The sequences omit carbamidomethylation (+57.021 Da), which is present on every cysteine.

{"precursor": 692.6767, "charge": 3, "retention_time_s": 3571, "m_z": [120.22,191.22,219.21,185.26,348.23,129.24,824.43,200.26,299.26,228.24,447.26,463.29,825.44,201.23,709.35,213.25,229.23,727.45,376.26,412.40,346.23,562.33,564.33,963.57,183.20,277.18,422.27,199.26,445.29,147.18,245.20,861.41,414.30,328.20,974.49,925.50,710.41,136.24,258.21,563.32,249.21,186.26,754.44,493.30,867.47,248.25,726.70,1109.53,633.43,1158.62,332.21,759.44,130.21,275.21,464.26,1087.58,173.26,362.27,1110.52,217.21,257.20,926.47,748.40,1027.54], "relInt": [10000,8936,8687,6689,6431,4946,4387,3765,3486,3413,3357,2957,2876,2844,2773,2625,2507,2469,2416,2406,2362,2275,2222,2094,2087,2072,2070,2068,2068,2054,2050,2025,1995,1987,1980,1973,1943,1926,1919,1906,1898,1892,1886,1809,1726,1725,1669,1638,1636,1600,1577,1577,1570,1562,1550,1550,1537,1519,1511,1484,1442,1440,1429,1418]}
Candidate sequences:
1. AFEVLPTM[Oxidation]VM[Oxidation]TPYAAFQK 99%
Modifications: oxidation on M8 and oxidation on M10
Calculated monoisotopic mass: 2075.0108 Da
Intensity explained: 44%
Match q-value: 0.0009
Protein match: Inducible lysine decarboxylase (cadA, P0A9H4)
Taxon: Escherichia coli
Precursor neutral mass: 2075.008 Da
What each peak is:
y1 147.18
y2 275.21
y3 422.27
y4 493.30
y5 564.33
y6 727.45
y7 824.43
y8 925.50
y8^2 463.29
b2 219.21
b3 348.23
b4 447.26
y1-H2O 129.24
y2-H2O 257.20
y2-NH3 258.21
a2 191.22
immonium F 120.22
immonium Y 136.24
y7+i 825.44
y8+i 926.47

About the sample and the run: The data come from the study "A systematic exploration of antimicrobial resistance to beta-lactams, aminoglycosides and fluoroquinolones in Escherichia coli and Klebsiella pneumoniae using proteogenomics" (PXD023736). The sample analysed here came from Escherichia coli. Overnight Mueller-Hinton II broth cultures pelleted; lysis in deoxycholate buffer with heat and sonication, reduction, alkylation, acetone precipitation, trypsin digestion; nano-LC C18 90-min gradient, Orbitrap Fusion Lumos DDA, HCD with ion trap MS/MS. Conditions of this sample: material: cell pellet; medium: Mueller-Hinton II broth; time: overnight culture. Digest: trypsin. The measurements used Orbitrap Fusion Lumos as the mass spectrometer and HCD for fragmentation. Fragments were measured at unit resolution, so match them within 0.5 m/z.